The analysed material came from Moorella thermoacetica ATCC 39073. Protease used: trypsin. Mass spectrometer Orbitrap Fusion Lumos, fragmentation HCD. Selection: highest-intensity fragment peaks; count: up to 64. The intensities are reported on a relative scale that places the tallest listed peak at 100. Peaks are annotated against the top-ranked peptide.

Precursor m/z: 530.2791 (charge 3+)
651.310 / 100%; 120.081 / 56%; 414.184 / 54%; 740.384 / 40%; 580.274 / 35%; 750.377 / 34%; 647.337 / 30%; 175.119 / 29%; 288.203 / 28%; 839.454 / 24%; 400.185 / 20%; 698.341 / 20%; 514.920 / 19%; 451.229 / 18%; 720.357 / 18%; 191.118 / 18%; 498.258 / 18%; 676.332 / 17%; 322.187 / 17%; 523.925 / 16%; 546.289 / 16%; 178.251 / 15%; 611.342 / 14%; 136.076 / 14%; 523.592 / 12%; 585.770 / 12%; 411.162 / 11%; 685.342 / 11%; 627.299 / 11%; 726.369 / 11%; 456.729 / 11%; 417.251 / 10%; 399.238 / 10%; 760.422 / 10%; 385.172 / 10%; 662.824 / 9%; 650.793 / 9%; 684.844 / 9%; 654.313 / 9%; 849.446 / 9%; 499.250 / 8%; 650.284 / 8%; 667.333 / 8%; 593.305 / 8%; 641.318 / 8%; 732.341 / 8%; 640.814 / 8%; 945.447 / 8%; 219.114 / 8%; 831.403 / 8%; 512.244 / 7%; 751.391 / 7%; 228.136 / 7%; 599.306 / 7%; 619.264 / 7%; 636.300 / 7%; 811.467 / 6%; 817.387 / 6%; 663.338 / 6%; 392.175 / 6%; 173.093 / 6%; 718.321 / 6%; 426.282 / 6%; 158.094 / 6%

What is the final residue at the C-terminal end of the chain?
Arginine (R).

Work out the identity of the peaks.
* 175.119 = y1
* 322.187 = y2
* 451.229 = y3
* 580.274 = y4
* 651.310 = y5
* 750.377 = y6
* 849.446 = y7
* 546.289 = y9++
* 498.258 = b5
* 611.342 = b6
* 740.384 = b7
* 839.454 = b8
* 158.094 = y1-NH3
* 385.172 = int(PTGE)
* 627.299 = int(PTGEIE)
* 120.081 = imm(F)

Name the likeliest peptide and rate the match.
* LPTGEIEVVAEEFR: very high

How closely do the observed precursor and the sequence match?
The calculated value is m/z 530.2788, and the resulting error is +0.6 ppm.

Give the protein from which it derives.
Aspartate--tRNA(Asp/Asn) ligase (aspS, Q2RHW1), residues 97 to 110; it is shared, with other genes numbering 1.

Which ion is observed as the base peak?
m/z 651.310 = y5; the last 5 residues (AEEFR), charge 1+.